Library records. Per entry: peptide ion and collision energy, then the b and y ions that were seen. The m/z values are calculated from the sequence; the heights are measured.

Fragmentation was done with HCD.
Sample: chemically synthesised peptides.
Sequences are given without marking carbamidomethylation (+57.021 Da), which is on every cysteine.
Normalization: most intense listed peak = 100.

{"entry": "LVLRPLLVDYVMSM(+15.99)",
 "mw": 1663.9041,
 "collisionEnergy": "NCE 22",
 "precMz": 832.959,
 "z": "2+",
 "peaks": [
  {"mz": 166.053, "intensity": 54, "ion": "y1+"},
  {"mz": 253.085, "intensity": 100, "ion": "y2+"},
  {"mz": 384.126, "intensity": 86, "ion": "y3+"},
  {"mz": 482.345, "intensity": 9, "ion": "b4+"},
  {"mz": 483.194, "intensity": 16, "ion": "y4+"},
  {"mz": 510.334, "intensity": 6, "ion": "b9++"},
  {"mz": 591.866, "intensity": 36, "ion": "b10++"},
  {"mz": 641.400, "intensity": 43, "ion": "b11++"},
  {"mz": 646.258, "intensity": 7, "ion": "y5+"},
  {"mz": 706.920, "intensity": 11, "ion": "b12++"},
  {"mz": 726.883, "intensity": 5, "ion": "y12++"},
  {"mz": 750.436, "intensity": 27, "ion": "b13++"},
  {"mz": 761.284, "intensity": 9, "ion": "y6+"},
  {"mz": 776.417, "intensity": 7, "ion": "y13++"},
  {"mz": 805.566, "intensity": 12, "ion": "b7+"},
  {"mz": 860.353, "intensity": 7, "ion": "y7+"},
  {"mz": 904.634, "intensity": 25, "ion": "b8+"},
  {"mz": 1019.661, "intensity": 17, "ion": "b9+"},
  {"mz": 1182.724, "intensity": 25, "ion": "b10+"},
  {"mz": 1281.793, "intensity": 84, "ion": "b11+"},
  {"mz": 1412.833, "intensity": 59, "ion": "b12+"},
  {"mz": 1499.865, "intensity": 14, "ion": "b13+"}
]}

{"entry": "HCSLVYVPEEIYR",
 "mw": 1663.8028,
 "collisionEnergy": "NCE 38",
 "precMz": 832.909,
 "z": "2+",
 "peaks": [
  {"mz": 175.119, "intensity": 31, "ion": "y1+"},
  {"mz": 298.097, "intensity": 100, "ion": "b2+"},
  {"mz": 338.182, "intensity": 8, "ion": "y2+"},
  {"mz": 385.129, "intensity": 25, "ion": "b3+"},
  {"mz": 451.266, "intensity": 21, "ion": "y3+"},
  {"mz": 498.213, "intensity": 17, "ion": "b4+"},
  {"mz": 580.309, "intensity": 24, "ion": "y4+"},
  {"mz": 597.281, "intensity": 15, "ion": "b5+"},
  {"mz": 709.352, "intensity": 3, "ion": "y5+"},
  {"mz": 760.345, "intensity": 9, "ion": "b6+"},
  {"mz": 806.404, "intensity": 69, "ion": "y6+"},
  {"mz": 859.413, "intensity": 5, "ion": "b7+"},
  {"mz": 905.473, "intensity": 26, "ion": "y7+"},
  {"mz": 1068.536, "intensity": 63, "ion": "y8+"},
  {"mz": 1167.604, "intensity": 36, "ion": "y9+"},
  {"mz": 1280.688, "intensity": 19, "ion": "y10+"},
  {"mz": 1367.721, "intensity": 61, "ion": "y11+"},
  {"mz": 1527.751, "intensity": 28, "ion": "y12+"}
]}

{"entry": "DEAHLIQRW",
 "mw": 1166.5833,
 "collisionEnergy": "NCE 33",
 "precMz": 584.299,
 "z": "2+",
 "peaks": [
  {"mz": 205.097, "intensity": 6, "ion": "y1+"},
  {"mz": 245.077, "intensity": 32, "ion": "b2+"},
  {"mz": 316.114, "intensity": 3, "ion": "b3+"},
  {"mz": 361.198, "intensity": 9, "ion": "y2+"},
  {"mz": 426.746, "intensity": 64, "ion": "y6++"},
  {"mz": 453.173, "intensity": 43, "ion": "b4+"},
  {"mz": 462.264, "intensity": 28, "ion": "y7++"},
  {"mz": 482.254, "intensity": 12, "ion": "b8++"},
  {"mz": 489.257, "intensity": 29, "ion": "y3+"},
  {"mz": 526.785, "intensity": 8, "ion": "y8++"},
  {"mz": 566.257, "intensity": 22, "ion": "b5+"},
  {"mz": 602.341, "intensity": 81, "ion": "y4+"},
  {"mz": 679.341, "intensity": 8, "ion": "b6+"},
  {"mz": 715.425, "intensity": 100, "ion": "y5+"},
  {"mz": 807.400, "intensity": 2, "ion": "b7+"},
  {"mz": 852.484, "intensity": 32, "ion": "y6+"},
  {"mz": 923.521, "intensity": 14, "ion": "y7+"}
]}

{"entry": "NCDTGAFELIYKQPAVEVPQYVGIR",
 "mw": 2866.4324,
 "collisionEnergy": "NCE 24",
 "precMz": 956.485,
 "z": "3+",
 "peaks": [
  {"mz": 175.119, "intensity": 3, "ion": "y1+"},
  {"mz": 275.081, "intensity": 29, "ion": "b2+"},
  {"mz": 345.224, "intensity": 5, "ion": "y3+"},
  {"mz": 390.108, "intensity": 12, "ion": "b3+"},
  {"mz": 416.737, "intensity": 17, "ion": "y7++"},
  {"mz": 444.293, "intensity": 2, "ion": "y4+"},
  {"mz": 466.272, "intensity": 3, "ion": "y8++"},
  {"mz": 491.155, "intensity": 12, "ion": "b4+"},
  {"mz": 548.177, "intensity": 3, "ion": "b5+"},
  {"mz": 607.356, "intensity": 3, "ion": "y5+"},
  {"mz": 619.214, "intensity": 9, "ion": "b6+"},
  {"mz": 664.372, "intensity": 20, "ion": "y12++"},
  {"mz": 706.829, "intensity": 1, "ion": "b12++"},
  {"mz": 728.401, "intensity": 4, "ion": "y13++"},
  {"mz": 735.415, "intensity": 2, "ion": "y6+"},
  {"mz": 766.282, "intensity": 5, "ion": "b7+"},
  {"mz": 770.859, "intensity": 7, "ion": "b13++"},
  {"mz": 792.449, "intensity": 11, "ion": "y14++"},
  {"mz": 832.468, "intensity": 100, "ion": "y7+"},
  {"mz": 854.904, "intensity": 6, "ion": "b15++"},
  {"mz": 873.981, "intensity": 21, "ion": "y15++"},
  {"mz": 895.325, "intensity": 5, "ion": "b8+"},
  {"mz": 904.438, "intensity": 6, "ion": "b16++"},
  {"mz": 930.523, "intensity": 12, "ion": "y16++"},
  {"mz": 931.536, "intensity": 21, "ion": "y8+"},
  {"mz": 968.959, "intensity": 10, "ion": "b17++"},
  {"mz": 987.065, "intensity": 10, "ion": "y17++"},
  {"mz": 1008.409, "intensity": 7, "ion": "b9+"},
  {"mz": 1018.493, "intensity": 9, "ion": "b18++"},
  {"mz": 1051.586, "intensity": 11, "ion": "y18++"},
  {"mz": 1060.579, "intensity": 29, "ion": "y9+"},
  {"mz": 1121.493, "intensity": 10, "ion": "b10+"},
  {"mz": 1125.120, "intensity": 15, "ion": "y19++"},
  {"mz": 1159.647, "intensity": 14, "ion": "y10+"},
  {"mz": 1160.639, "intensity": 11, "ion": "y20++"},
  {"mz": 1189.149, "intensity": 16, "ion": "y21++"},
  {"mz": 1230.684, "intensity": 5, "ion": "y11+"},
  {"mz": 1239.673, "intensity": 10, "ion": "y22++"},
  {"mz": 1262.115, "intensity": 3, "ion": "b22++"},
  {"mz": 1284.557, "intensity": 4, "ion": "b11+"},
  {"mz": 1297.187, "intensity": 22, "ion": "y23++"},
  {"mz": 1327.737, "intensity": 36, "ion": "y12+"},
  {"mz": 1412.651, "intensity": 3, "ion": "b12+"},
  {"mz": 1455.795, "intensity": 5, "ion": "y13+"},
  {"mz": 1540.710, "intensity": 8, "ion": "b13+"},
  {"mz": 1583.890, "intensity": 1, "ion": "y14+"}
]}

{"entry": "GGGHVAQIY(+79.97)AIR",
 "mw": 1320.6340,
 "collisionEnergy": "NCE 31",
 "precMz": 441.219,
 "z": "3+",
 "peaks": [
  {"mz": 115.050, "intensity": 2, "ion": "b2+"},
  {"mz": 175.119, "intensity": 21, "ion": "y1+"},
  {"mz": 240.122, "intensity": 4, "ion": "b6++"},
  {"mz": 288.203, "intensity": 15, "ion": "y2+"},
  {"mz": 304.151, "intensity": 2, "ion": "b7++"},
  {"mz": 309.131, "intensity": 10, "ion": "b4+"},
  {"mz": 358.181, "intensity": 11, "ion": "y5++"},
  {"mz": 359.240, "intensity": 34, "ion": "y3+"},
  {"mz": 408.199, "intensity": 15, "ion": "b5+"},
  {"mz": 422.210, "intensity": 2, "ion": "y6++"},
  {"mz": 479.236, "intensity": 19, "ion": "b6+"},
  {"mz": 602.270, "intensity": 100, "ion": "y4+"},
  {"mz": 607.295, "intensity": 31, "ion": "b7+"},
  {"mz": 715.354, "intensity": 23, "ion": "y5+"},
  {"mz": 720.379, "intensity": 6, "ion": "b8+"},
  {"mz": 914.450, "intensity": 2, "ion": "y7+"}
]}

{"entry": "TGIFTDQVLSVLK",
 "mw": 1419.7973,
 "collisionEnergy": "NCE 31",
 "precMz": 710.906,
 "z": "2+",
 "peaks": [
  {"mz": 147.113, "intensity": 15, "ion": "y1+"},
  {"mz": 159.076, "intensity": 20, "ion": "b2+"},
  {"mz": 260.197, "intensity": 19, "ion": "y2+"},
  {"mz": 272.160, "intensity": 71, "ion": "b3+"},
  {"mz": 359.265, "intensity": 9, "ion": "y3+"},
  {"mz": 419.229, "intensity": 9, "ion": "b4+"},
  {"mz": 446.297, "intensity": 36, "ion": "y4+"},
  {"mz": 501.795, "intensity": 2, "ion": "y9++"},
  {"mz": 520.277, "intensity": 3, "ion": "b5+"},
  {"mz": 559.381, "intensity": 27, "ion": "y5+"},
  {"mz": 575.329, "intensity": 11, "ion": "y10++"},
  {"mz": 631.871, "intensity": 1, "ion": "y11++"},
  {"mz": 635.304, "intensity": 3, "ion": "b6+"},
  {"mz": 658.450, "intensity": 16, "ion": "y6+"},
  {"mz": 763.362, "intensity": 2, "ion": "b7+"},
  {"mz": 786.508, "intensity": 18, "ion": "y7+"},
  {"mz": 862.430, "intensity": 4, "ion": "b8+"},
  {"mz": 901.535, "intensity": 50, "ion": "y8+"},
  {"mz": 975.515, "intensity": 2, "ion": "b9+"},
  {"mz": 1002.583, "intensity": 91, "ion": "y9+"},
  {"mz": 1149.651, "intensity": 100, "ion": "y10+"},
  {"mz": 1262.735, "intensity": 3, "ion": "y11+"},
  {"mz": 1319.757, "intensity": 2, "ion": "y12+"}
]}

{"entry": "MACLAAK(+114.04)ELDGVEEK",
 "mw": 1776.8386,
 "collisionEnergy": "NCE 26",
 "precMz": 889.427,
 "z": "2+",
 "peaks": [
  {"mz": 147.113, "intensity": 19, "ion": "y1+"},
  {"mz": 203.085, "intensity": 5, "ion": "b2+"},
  {"mz": 276.155, "intensity": 29, "ion": "y2+"},
  {"mz": 363.116, "intensity": 90, "ion": "b3+"},
  {"mz": 405.198, "intensity": 36, "ion": "y3+"},
  {"mz": 476.200, "intensity": 32, "ion": "b4+"},
  {"mz": 504.266, "intensity": 6, "ion": "y4+"},
  {"mz": 547.237, "intensity": 36, "ion": "b5+"},
  {"mz": 561.288, "intensity": 64, "ion": "y5+"},
  {"mz": 618.274, "intensity": 25, "ion": "b6+"},
  {"mz": 651.830, "intensity": 7, "ion": "y11++"},
  {"mz": 676.315, "intensity": 33, "ion": "y6+"},
  {"mz": 708.372, "intensity": 9, "ion": "y12++"},
  {"mz": 788.388, "intensity": 58, "ion": "y13++"},
  {"mz": 789.399, "intensity": 52, "ion": "y7+"},
  {"mz": 823.906, "intensity": 18, "ion": "y14++"},
  {"mz": 860.412, "intensity": 34, "ion": "b7+"},
  {"mz": 918.441, "intensity": 68, "ion": "y8+"},
  {"mz": 989.454, "intensity": 17, "ion": "b8+"},
  {"mz": 1102.538, "intensity": 15, "ion": "b9+"},
  {"mz": 1160.579, "intensity": 67, "ion": "y9+"},
  {"mz": 1217.565, "intensity": 19, "ion": "b10+"},
  {"mz": 1231.616, "intensity": 100, "ion": "y10+"},
  {"mz": 1302.654, "intensity": 90, "ion": "y11+"},
  {"mz": 1373.655, "intensity": 15, "ion": "b12+"},
  {"mz": 1415.738, "intensity": 24, "ion": "y12+"},
  {"mz": 1502.698, "intensity": 6, "ion": "b13+"}
]}